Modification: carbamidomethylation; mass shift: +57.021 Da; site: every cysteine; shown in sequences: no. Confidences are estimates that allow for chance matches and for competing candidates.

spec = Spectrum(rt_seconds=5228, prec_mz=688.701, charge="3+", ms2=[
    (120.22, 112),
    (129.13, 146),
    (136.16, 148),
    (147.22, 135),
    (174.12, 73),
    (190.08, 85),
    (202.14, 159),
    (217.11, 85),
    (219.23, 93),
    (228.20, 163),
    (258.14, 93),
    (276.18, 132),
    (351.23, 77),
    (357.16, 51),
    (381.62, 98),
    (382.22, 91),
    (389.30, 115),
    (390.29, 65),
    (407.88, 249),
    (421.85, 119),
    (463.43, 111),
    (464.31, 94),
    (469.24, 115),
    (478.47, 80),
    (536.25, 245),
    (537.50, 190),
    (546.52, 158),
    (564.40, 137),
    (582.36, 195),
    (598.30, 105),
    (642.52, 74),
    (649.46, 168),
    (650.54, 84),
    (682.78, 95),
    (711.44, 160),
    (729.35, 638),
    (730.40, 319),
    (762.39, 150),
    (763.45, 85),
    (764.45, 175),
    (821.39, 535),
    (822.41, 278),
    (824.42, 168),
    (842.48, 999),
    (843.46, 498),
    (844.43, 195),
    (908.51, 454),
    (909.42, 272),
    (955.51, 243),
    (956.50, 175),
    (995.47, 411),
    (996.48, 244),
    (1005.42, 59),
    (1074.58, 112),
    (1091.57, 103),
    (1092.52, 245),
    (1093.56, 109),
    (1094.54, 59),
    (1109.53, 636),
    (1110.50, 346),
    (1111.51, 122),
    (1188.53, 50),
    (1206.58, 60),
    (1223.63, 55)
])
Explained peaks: 147.22 y1 | 276.18 y2 | 389.30 y3 | 536.25 y4 | 649.46 y5 | 764.45 y6 | 821.39 y7 | 908.51 y8 | 995.47 y9 | 1109.53 y10 | 382.22 b3 | 469.24 b4 | 582.36 b5 | 729.35 b6 | 842.48 b7 | 421.85 b7++ | 955.51 b8 | 478.47 b8++ | 129.13 y1-H2O | 258.14 y2-H2O | 1092.52 y10-NH3 | 711.44 b6-H2O | 824.42 b7-H2O | 217.11 a2 | 682.78 p-H2O+++ | 650.54 y5 13C | 730.40 b6 13C | 822.41 y7 13C | 843.46 b7 13C | 909.42 y8 13C | 956.50 b8 13C | 996.48 y9 13C | 1093.56 y10-NH3 13C | 1110.50 y10 13C
Sequence: MIHSLFLINSSGDIFLEK (99%)
PTMs: none | Chemical formula: C95H150N22O27S | Bond coverage: 15 of 17 | Protein: AP-3 complex subunit mu-2 (Ap3m2, Q8R2R9) | Organism: Mus musculus | Precursor neutral mass: 2063.081 Da

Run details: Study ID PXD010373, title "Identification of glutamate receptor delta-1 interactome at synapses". Taxon: Mus musculus. Conditions of this sample: strain: Swiss; material: brain synaptic membrane fraction; time: postnatal day 15; extract: immunoprecipitation, on-bead tryptic digest. Protease used: trypsin. Instrument: Orbitrap Fusion Lumos (fragmentation by HCD). Fragment m/z values are accurate only to about 0.5.